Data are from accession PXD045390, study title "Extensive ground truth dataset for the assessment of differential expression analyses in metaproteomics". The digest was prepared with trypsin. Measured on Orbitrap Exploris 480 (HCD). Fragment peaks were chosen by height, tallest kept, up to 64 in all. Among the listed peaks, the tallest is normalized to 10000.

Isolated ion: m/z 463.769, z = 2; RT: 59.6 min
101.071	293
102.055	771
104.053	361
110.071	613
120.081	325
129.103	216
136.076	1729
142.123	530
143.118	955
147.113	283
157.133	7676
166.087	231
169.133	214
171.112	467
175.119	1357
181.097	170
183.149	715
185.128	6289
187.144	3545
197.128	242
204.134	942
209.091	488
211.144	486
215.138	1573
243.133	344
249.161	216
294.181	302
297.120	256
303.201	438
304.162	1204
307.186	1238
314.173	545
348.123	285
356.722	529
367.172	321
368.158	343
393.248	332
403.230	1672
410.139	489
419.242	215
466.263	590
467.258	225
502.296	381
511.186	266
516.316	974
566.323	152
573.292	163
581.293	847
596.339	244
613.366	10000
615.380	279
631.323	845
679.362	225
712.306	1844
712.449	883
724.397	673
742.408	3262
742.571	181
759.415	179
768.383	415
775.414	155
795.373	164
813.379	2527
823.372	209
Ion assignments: 175.119 = y1, 304.162 = y2, 403.230 = y3, 516.316 = y4, 613.366 = y5, 307.186 = y5++, 742.408 = y6, 185.128 = b2, 314.173 = b3, 596.339 = y5-NH3, 724.397 = y6-H2O, 419.242 = y7-H2O++, 157.133 = a2, 183.149 = int. PI-CO, 211.144 = int. PI, 243.133 = int. LE, 102.055 = immonium E
Rank 1: ALEPIVER
Estimated confidence: 99%
Runners-up: nothing close
Elemental formula: C41H71N11O13 | Calculated mass: 925.5233 Da | Explained intensity: 58% | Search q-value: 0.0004 | Precursor neutral mass: 925.523 Da | Order taken from the database: A1-L2
Likely also present: ITMDYVGK/2 at m/z 463.74, with 147.113 = y1, 204.134 = y2, 215.138 = b2, 303.201 = y3, 466.263 = y4, 581.293 = y5, 813.379 = y7